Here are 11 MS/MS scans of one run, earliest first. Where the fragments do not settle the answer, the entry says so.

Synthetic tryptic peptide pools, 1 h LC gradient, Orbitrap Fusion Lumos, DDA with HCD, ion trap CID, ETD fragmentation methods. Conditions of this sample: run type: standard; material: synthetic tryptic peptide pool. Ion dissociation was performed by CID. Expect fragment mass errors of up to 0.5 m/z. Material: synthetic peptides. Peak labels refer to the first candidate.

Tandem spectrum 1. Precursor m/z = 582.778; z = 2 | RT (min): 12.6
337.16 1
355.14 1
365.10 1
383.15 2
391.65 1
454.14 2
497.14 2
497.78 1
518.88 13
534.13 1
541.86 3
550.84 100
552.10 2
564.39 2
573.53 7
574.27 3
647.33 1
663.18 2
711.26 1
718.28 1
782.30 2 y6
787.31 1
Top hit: [-17.0265]-QATVAM[+15.9949]M[+15.9949]NRK
Estimated confidence: 90%
Next best: none found

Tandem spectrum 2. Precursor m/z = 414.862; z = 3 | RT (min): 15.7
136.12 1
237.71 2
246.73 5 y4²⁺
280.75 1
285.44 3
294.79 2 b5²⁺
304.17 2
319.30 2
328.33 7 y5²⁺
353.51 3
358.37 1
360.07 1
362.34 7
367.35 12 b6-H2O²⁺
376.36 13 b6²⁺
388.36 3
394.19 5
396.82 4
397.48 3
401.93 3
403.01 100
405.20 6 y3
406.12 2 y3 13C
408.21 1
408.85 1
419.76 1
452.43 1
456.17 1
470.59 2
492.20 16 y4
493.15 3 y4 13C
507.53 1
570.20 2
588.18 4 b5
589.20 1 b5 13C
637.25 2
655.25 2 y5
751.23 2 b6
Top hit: FHTTTYSTER
Estimated confidence: 98%
Next best: none found

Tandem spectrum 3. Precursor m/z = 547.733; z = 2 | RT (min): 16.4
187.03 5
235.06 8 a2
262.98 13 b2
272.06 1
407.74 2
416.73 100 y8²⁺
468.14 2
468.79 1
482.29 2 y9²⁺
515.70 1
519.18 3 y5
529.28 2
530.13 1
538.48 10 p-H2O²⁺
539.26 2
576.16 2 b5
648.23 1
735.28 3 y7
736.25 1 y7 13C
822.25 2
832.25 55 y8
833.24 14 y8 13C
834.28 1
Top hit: MMPSESGAER
Estimated confidence: 95%
Next best: none found

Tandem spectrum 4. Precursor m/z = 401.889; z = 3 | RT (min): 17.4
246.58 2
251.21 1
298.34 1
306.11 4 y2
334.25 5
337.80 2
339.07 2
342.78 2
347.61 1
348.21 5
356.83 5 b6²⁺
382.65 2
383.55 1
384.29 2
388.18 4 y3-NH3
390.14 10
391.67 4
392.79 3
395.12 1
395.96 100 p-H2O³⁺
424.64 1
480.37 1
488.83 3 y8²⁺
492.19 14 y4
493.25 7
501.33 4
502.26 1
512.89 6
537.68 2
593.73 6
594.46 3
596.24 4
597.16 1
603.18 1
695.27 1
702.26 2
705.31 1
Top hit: QVQKEVSVMR
Estimated confidence: 90%
Next best: none found

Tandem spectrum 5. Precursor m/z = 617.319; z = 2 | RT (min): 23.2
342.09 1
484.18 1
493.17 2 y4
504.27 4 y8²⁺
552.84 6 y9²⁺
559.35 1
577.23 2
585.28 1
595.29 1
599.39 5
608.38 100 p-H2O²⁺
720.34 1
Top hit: EPWTVKSC[+57.0215]VK
Estimated confidence: 90%
Next best: none found

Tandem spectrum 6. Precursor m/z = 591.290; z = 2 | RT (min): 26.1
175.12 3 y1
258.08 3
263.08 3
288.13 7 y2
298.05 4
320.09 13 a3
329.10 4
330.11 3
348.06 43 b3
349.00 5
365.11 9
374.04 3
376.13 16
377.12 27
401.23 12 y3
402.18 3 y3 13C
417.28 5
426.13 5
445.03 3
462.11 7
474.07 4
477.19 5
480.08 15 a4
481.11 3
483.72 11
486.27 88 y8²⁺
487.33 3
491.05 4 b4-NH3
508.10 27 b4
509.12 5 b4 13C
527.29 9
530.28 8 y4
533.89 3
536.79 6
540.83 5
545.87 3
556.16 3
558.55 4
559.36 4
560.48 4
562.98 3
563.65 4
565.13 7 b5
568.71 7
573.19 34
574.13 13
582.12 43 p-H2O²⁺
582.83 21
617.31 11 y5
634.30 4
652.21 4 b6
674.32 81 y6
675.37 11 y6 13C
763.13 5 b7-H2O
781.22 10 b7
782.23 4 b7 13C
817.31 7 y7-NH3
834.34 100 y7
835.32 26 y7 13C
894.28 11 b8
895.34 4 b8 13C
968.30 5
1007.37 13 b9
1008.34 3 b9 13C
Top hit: [-17.0265]-QVHC[+57.0215]GSEILR
Estimated confidence: 99%
Next best: none found

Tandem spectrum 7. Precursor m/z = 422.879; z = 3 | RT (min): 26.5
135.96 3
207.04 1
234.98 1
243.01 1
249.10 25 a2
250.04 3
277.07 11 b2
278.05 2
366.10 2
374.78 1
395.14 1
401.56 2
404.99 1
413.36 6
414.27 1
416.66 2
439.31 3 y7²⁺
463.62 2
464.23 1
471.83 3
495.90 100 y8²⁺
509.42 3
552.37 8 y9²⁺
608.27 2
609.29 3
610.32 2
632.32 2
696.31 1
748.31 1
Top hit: YIIEMSHM[+15.9949]VK
Estimated confidence: 55%
Next best: YIIEM[+15.9949]SHMVK [35%]

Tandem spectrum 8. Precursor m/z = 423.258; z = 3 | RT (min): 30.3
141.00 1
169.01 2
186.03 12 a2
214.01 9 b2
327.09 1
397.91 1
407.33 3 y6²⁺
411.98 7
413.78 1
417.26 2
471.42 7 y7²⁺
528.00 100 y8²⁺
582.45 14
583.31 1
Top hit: NVLQLRLQQR
Estimated confidence: 90%
Next best: none found

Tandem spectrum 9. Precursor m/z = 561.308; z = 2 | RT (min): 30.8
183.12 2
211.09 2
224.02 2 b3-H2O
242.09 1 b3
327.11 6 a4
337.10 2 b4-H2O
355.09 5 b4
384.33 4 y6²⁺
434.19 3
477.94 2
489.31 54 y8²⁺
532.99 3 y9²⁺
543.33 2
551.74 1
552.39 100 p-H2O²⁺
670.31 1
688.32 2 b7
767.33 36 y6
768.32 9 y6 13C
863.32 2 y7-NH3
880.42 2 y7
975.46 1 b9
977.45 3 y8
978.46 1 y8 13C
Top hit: GSPLPHVTWK
Estimated confidence: 99%
Next best: none found

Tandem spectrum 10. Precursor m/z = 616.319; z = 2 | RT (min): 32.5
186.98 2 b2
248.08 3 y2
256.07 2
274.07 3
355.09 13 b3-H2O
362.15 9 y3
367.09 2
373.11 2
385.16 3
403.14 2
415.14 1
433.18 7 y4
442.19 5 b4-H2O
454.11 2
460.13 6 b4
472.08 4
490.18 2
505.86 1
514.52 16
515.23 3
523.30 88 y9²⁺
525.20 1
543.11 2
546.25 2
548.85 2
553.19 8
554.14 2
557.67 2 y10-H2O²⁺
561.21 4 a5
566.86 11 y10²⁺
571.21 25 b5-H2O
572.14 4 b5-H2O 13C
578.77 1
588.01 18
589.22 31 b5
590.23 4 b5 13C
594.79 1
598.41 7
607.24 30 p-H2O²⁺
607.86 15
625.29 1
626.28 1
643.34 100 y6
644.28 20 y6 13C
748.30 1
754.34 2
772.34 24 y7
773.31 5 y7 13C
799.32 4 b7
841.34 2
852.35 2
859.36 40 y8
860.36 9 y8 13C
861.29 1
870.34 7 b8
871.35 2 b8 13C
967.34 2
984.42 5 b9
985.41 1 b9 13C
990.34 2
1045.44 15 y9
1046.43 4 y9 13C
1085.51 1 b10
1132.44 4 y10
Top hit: VSWSEPLANTK
Estimated confidence: 99%
Next best: none found

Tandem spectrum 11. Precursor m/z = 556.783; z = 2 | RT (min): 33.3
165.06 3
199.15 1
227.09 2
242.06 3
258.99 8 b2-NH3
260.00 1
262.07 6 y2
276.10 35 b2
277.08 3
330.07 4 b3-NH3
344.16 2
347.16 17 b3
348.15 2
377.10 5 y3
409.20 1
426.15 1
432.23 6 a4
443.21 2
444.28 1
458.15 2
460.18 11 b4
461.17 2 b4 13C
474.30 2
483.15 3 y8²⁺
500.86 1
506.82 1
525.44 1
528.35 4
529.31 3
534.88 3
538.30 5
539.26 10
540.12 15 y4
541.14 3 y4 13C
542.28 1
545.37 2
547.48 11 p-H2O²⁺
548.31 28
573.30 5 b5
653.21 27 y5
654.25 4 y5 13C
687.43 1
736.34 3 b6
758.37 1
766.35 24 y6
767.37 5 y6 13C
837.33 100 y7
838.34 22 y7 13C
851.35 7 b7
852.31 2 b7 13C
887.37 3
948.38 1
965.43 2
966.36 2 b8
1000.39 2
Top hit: FQAILYDDK
Estimated confidence: 99%
Next best: none found